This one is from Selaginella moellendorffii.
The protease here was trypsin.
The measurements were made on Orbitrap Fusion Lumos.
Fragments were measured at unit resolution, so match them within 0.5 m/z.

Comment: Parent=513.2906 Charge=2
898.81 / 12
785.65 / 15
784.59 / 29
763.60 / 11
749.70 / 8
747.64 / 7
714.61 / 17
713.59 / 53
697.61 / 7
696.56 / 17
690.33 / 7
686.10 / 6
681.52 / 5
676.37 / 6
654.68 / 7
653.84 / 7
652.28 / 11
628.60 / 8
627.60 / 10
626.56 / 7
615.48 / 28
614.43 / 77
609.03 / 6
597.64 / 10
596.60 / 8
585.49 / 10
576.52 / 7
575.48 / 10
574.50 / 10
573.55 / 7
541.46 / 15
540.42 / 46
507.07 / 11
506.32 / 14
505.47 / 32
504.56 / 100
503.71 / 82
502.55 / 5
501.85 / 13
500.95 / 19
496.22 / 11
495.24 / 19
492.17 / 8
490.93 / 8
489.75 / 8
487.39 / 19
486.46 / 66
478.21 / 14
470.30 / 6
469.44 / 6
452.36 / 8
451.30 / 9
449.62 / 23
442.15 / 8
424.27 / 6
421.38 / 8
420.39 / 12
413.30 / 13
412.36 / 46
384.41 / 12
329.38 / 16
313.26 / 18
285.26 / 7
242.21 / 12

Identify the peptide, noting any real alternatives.
AGLAVQPVDR
Confidence: 0.99

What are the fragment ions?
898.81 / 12 [?]
785.65 / 15 [y7 iso1]
784.59 / 29 [y7]
763.60 / 11 [?]
749.70 / 8 [?]
747.64 / 7 [?]
714.61 / 17 [y6 iso1]
713.59 / 53 [y6]
697.61 / 7 [?]
696.56 / 17 [?]
690.33 / 7 [?]
686.10 / 6 [?]
681.52 / 5 [?]
676.37 / 6 [?]
654.68 / 7 [?]
653.84 / 7 [?]
652.28 / 11 [?]
628.60 / 8 [?]
627.60 / 10 [?]
626.56 / 7 [?]
615.48 / 28 [y5 iso1]
614.43 / 77 [y5]
609.03 / 6 [?]
597.64 / 10 [?]
596.60 / 8 [?]
585.49 / 10 [?]
576.52 / 7 [?]
575.48 / 10 [?]
574.50 / 10 [?]
573.55 / 7 [?]
541.46 / 15 [b6 iso1]
540.42 / 46 [b6]
507.07 / 11 [?]
506.32 / 14 [?]
505.47 / 32 [?]
504.56 / 100 [prec-H2O²⁺]
503.71 / 82 [?]
502.55 / 5 [?]
501.85 / 13 [?]
500.95 / 19 [?]
496.22 / 11 [?]
495.24 / 19 [?]
492.17 / 8 [?]
490.93 / 8 [?]
489.75 / 8 [?]
487.39 / 19 [y4 iso1]
486.46 / 66 [y4]
478.21 / 14 [?]
470.30 / 6 [?]
469.44 / 6 [?]
452.36 / 8 [?]
451.30 / 9 [?]
449.62 / 23 [y8²⁺]
442.15 / 8 [?]
424.27 / 6 [?]
421.38 / 8 [?]
420.39 / 12 [?]
413.30 / 13 [b5 iso1]
412.36 / 46 [b5]
384.41 / 12 [?]
329.38 / 16 [?]
313.26 / 18 [b4]
285.26 / 7 [a4]
242.21 / 12 [b3]

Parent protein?
Small ribosomal subunit protein uS4c (SELMODRAFT_137695, D8TE45), residues 154 to 163; number of other genes with the same peptide: 1.

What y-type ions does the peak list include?
y4, y5, y6, y7 and y8.